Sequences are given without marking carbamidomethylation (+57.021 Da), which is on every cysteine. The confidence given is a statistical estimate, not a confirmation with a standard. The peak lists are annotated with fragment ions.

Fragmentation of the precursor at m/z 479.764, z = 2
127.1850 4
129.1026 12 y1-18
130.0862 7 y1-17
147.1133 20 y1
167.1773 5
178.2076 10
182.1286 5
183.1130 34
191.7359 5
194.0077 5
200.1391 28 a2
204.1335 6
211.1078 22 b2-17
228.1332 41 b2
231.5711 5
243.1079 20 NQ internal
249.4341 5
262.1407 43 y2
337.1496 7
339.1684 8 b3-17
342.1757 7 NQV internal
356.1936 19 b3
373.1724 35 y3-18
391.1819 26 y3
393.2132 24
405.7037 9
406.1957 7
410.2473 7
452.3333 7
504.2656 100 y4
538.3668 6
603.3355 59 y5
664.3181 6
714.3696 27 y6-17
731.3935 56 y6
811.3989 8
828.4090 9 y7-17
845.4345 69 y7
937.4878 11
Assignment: LNQVLEDK
ID confidence: firm, 99%
Other candidates: nothing close
PTMs: none | Formula: C41H71N11O15 | Calculated monoisotopic mass: 957.5131 Da | Backbone bonds with an ion: 7 of 7 | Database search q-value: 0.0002 | Observed mass: 957.513 Da

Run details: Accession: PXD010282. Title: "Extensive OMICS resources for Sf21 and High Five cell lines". The study covers Spodoptera frugiperda and Trichoplusia ni. Experimental condition: strain: High Five; material: cells; extract: tryptic peptides, high pH reversed-phase prefractionated; method: MaxQuant Andromeda peak list, HCD FTMS. The peptides result from digestion with trypsin. Fragment peaks have been charge-reduced to 1+ wherever their charge could be determined.